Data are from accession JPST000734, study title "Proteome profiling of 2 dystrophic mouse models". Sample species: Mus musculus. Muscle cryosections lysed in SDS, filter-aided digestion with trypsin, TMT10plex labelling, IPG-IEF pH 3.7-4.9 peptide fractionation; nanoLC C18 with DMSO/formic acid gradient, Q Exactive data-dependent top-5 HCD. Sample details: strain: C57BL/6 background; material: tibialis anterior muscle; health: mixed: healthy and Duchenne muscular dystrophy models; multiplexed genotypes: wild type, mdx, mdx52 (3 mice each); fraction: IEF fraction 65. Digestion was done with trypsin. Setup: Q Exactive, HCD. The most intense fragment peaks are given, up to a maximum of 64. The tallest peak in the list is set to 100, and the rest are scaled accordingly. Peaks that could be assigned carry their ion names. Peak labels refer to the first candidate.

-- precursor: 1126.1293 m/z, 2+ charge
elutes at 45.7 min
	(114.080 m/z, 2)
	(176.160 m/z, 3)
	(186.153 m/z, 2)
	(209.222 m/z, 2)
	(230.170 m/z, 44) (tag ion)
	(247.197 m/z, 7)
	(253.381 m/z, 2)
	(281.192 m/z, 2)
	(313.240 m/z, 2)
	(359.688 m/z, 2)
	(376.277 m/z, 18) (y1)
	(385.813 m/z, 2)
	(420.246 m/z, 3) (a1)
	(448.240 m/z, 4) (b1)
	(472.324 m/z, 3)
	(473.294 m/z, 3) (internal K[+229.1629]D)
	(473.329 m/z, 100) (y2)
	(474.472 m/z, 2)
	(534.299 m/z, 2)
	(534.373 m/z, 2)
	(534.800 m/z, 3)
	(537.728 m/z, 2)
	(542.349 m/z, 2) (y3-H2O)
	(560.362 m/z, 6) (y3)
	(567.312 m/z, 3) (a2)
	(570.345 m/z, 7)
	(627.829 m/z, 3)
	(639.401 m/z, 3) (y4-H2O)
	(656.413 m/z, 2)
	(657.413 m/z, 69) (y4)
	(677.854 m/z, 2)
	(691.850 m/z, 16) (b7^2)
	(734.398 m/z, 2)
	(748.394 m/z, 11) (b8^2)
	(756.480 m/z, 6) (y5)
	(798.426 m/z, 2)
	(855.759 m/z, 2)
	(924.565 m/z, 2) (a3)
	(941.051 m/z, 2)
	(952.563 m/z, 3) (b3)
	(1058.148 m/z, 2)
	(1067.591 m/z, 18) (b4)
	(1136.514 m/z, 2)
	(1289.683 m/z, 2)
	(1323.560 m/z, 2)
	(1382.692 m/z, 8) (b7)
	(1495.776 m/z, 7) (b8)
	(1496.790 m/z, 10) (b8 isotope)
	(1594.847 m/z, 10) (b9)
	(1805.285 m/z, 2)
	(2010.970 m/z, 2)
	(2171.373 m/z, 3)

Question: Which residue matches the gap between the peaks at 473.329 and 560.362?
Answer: The residue matching the gap of 87.033 is serine (S), residue mass 87.032.

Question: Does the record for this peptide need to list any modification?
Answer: Yes. To be listed: a TMT 6/10/11-plex tag on the N-terminus, dioxidation on W1, a TMT 6/10/11-plex tag on K3 and a TMT 6/10/11-plex tag on K13.

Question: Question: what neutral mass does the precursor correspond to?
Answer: 2250.244 Da. Working: subtract the proton mass 1.00728 from the m/z, then multiply by 2.

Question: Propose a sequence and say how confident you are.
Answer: [+229.1629]-W[+31.9898]FK[+229.1629]DGEEIVPSPK[+229.1629] - 90%

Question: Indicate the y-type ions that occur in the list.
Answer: y1, y2, y3, y4 and y5.

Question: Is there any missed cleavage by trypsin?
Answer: 1 left uncut: after K3.

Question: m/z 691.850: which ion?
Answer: m/z: 691.850 | Ion: b7^2 | Description: the first 7 residues (WFKDGEE), charge 2+